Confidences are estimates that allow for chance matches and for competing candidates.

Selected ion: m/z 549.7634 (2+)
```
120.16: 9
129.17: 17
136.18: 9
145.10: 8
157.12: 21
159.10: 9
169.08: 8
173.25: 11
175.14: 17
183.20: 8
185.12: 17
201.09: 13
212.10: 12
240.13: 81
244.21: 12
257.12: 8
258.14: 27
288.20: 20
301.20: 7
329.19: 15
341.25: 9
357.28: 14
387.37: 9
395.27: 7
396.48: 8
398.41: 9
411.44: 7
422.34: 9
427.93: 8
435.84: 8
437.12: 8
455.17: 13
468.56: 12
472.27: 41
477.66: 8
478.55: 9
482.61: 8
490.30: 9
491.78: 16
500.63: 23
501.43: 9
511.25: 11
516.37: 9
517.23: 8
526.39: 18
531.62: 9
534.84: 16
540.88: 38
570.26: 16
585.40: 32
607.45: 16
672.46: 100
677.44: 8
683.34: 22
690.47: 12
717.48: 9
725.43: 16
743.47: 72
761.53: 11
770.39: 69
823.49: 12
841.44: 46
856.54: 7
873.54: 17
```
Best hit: GSLASLDS[Phospho]LR
Confidence: 99%
Next best: -
Mods: phosphorylation on S8 | Formula: C42H76N13O19P | Theoretical neutral mass: 1097.5118 Da | Error: +0.4 ppm | Explained intensity: 59% | Cleavages seen: 8 of 9 | Protein: Catenin delta-1 (CTNND1, O60716) | Location: 345-354 | Species: Homo sapiens
Identified fragments:
```
120.16: 9 (?)
129.17: 17 (?)
136.18: 9 (?)
145.10: 8 (b2)
157.12: 21 (y1-H2O)
159.10: 9 (?)
169.08: 8 (?)
173.25: 11 (?)
175.14: 17 (y1)
183.20: 8 (?)
185.12: 17 (?)
201.09: 13 (?)
212.10: 12 (?)
240.13: 81 (b3-H2O)
244.21: 12 (?)
257.12: 8 (?)
258.14: 27 (b3)
288.20: 20 (y2)
301.20: 7 (a4)
329.19: 15 (b4)
341.25: 9 (?)
357.28: 14 (y3-H3PO4)
387.37: 9 (?)
395.27: 7 (?)
396.48: 8 (?)
398.41: 9 (?)
411.44: 7 (?)
422.34: 9 (?)
427.93: 8 (?)
435.84: 8 (?)
437.12: 8 (?)
455.17: 13 (y3)
468.56: 12 (?)
472.27: 41 (y4-H3PO4)
477.66: 8 (?)
478.55: 9 (?)
482.61: 8 (?)
490.30: 9 (?)
491.78: 16 (?)
500.63: 23 (?)
501.43: 9 (?)
511.25: 11 (b6-H2O)
516.37: 9 (?)
517.23: 8 (?)
526.39: 18 (?)
531.62: 9 (?)
534.84: 16 (?)
540.88: 38 (precursor-H2O 2+)
570.26: 16 (y4)
585.40: 32 (y5-H3PO4)
607.45: 16 (?)
672.46: 100 (y6-H3PO4)
677.44: 8 (?)
683.34: 22 (y5)
690.47: 12 (?)
717.48: 9 (?)
725.43: 16 (?)
743.47: 72 (y7-H3PO4)
761.53: 11 (?)
770.39: 69 (y6)
823.49: 12 (?)
841.44: 46 (y7)
856.54: 7 (y8-H3PO4)
873.54: 17 (?)
```

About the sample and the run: In terms of species, the sample is from Homo sapiens. Sample details: material: formalin-fixed paraffin-embedded brain tissue; clinical group: glioblastoma multiforme. Instrument for these spectra: Orbitrap Fusion Lumos. MS2 resolution: low (0.5 m/z tolerance).